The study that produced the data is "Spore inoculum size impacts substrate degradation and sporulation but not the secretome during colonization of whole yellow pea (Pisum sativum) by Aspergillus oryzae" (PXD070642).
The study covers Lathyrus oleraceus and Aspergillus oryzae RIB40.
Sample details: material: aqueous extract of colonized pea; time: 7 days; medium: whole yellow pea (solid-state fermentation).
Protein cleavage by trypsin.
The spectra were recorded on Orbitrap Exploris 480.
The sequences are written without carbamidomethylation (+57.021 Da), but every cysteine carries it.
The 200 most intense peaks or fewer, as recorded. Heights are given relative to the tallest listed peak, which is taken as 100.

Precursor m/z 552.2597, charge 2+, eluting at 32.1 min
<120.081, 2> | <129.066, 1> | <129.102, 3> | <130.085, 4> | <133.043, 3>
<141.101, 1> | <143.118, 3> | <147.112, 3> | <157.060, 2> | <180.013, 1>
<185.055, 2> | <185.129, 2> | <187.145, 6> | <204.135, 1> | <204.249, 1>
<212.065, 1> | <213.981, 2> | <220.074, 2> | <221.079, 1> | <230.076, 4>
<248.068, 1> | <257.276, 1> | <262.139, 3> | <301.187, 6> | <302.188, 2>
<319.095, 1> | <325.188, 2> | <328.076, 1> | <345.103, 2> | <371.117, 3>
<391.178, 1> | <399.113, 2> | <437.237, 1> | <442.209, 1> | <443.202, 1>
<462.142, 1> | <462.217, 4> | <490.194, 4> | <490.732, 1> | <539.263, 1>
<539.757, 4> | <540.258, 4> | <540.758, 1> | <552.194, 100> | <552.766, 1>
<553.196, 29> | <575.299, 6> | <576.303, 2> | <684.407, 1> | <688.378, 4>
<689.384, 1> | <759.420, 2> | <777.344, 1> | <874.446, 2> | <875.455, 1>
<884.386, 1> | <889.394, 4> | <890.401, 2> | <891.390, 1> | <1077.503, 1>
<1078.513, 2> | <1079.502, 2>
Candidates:
1) DNDAILAEDK (confidence 90%)
Mods: none | Formula: C45H74N12O20 | Monoisotopic mass: 1102.5142 Da | Mass error: -8.5 ppm | Matched intensity: 18% | Protein's organism: Aspergillus oryzae | Observed mass: 1102.505 Da
Ion assignments: 129.102 is y1-H2O | 130.085 is y1-NH3 | 147.112 is y1 | 212.065 is b2-H2O | 230.076 is b2 | 262.139 is y2 | 328.076 is b3-NH3 | 345.103 is b3 | 391.178 is y3 | 399.113 is b4-NH3 | 462.217 is y4 | 575.299 is y5 | 576.303 is y5 isotope | 688.378 is y6 | 689.384 is y6 isotope | 759.420 is y7 | 874.446 is y8 | 875.455 is y8 isotope